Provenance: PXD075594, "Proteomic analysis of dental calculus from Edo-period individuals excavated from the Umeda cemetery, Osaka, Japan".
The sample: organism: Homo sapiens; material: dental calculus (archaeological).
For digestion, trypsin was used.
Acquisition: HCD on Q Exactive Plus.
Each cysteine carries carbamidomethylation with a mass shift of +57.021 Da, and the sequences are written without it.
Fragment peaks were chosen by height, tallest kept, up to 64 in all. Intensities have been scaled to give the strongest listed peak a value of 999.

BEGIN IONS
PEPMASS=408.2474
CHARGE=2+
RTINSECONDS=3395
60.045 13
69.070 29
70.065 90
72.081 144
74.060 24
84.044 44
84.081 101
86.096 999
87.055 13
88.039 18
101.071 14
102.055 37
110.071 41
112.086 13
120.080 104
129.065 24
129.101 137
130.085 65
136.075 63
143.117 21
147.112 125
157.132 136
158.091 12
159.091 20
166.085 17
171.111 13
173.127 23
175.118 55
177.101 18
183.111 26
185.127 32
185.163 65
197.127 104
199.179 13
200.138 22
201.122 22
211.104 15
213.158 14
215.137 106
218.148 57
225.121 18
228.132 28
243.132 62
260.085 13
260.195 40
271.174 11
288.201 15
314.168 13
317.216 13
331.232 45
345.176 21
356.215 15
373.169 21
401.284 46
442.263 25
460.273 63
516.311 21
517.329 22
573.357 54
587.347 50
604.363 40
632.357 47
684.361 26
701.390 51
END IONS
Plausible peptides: no peptide assigned